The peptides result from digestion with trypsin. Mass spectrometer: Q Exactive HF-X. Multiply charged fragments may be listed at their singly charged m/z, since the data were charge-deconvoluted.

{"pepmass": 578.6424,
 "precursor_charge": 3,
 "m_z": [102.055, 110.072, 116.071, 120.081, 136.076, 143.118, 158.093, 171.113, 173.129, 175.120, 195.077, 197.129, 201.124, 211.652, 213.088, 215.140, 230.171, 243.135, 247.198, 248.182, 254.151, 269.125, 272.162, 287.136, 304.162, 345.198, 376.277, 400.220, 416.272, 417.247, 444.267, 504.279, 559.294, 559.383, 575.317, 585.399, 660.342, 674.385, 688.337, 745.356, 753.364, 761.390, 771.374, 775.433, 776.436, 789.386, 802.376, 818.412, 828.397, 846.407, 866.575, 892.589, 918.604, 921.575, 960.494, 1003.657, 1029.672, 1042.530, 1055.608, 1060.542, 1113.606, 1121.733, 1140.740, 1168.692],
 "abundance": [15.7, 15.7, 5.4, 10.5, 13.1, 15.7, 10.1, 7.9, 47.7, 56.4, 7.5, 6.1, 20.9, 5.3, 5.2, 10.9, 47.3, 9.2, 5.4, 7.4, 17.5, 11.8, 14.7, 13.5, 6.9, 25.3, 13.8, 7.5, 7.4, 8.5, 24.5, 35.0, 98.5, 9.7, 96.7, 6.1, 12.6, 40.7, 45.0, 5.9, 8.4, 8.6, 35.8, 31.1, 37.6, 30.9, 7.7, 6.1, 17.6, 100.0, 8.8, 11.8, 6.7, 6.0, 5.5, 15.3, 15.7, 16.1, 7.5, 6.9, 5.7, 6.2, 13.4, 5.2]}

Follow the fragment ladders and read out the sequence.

Precursor: m/z 578.6424; charge: 3+; neutral mass: 1732.905 Da.

Here is the y series, read from the C-terminus and starting from water plus a proton (19.018):
y1 175.120: +156.102 = R
y2 304.162: +129.042 = E
y3 417.247: +113.085 = L/I
y4 504.279: +87.032 = S
y5 575.317: +71.038 = A
y6 674.385: +99.068 = V
y7 775.433: +101.048 = T
Final y -> MH+: 958.48 = an unassigned stretch

b series (read from the N-terminus; start 1.007, a proton):
b1 345.198: +344.191 = D with the terminal +229.16
b2 444.267: +99.069 = V
b3 559.294: +115.027 = D
b4 688.337: +129.043 = E
b5 789.386: +101.049 = T
b6 846.407: +57.021 = G
b8 1060.542: +214.135 = a gap, perhaps L/I + T

b 846.407 plus y 775.433 differs from the neutral mass plus two protons by 113.08 = L/I

This spectrum was matched to (tmt)-DVDETGITVASLER, which has a computed mass of 1732.905 Da. Caveat: nothing in these steps tells L from I.

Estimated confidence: almost certain
Annotated peaks: 846.407 (b6) | 559.294 (b3) | 575.317 (y5) | 175.120 (y1) | 173.129 (int. TV-CO) | 230.171 (tag ion) | 688.337 (b4) | 674.385 (y6) | 771.374 (b5-H2O) | 504.279 (y4) | 775.433 (y7) | 789.386 (b5) | 345.198 (b1) | 444.267 (b2) | 201.124 (int. TV) | 828.397 (b6-H2O) | 254.151 (int. TGI-H2O) | 1042.530 (b8-H2O) | 102.055 (immonium E) | 143.118 (int. GI-CO) | 272.162 (int. TGI) | 287.136 (y2-NH3) | 660.342 (a4) | 215.140 (int. IT) | 158.093 (y1-NH3) | 243.135 (int. LE) | 761.390 (a5) | 417.247 (y3) | 171.113 (int. GI) | 400.220 (y3-NH3) | 416.272 (a2) | 304.162 (y2) | 1060.542 (b8) | 197.129 (int. IT-H2O) | 818.412 (a6)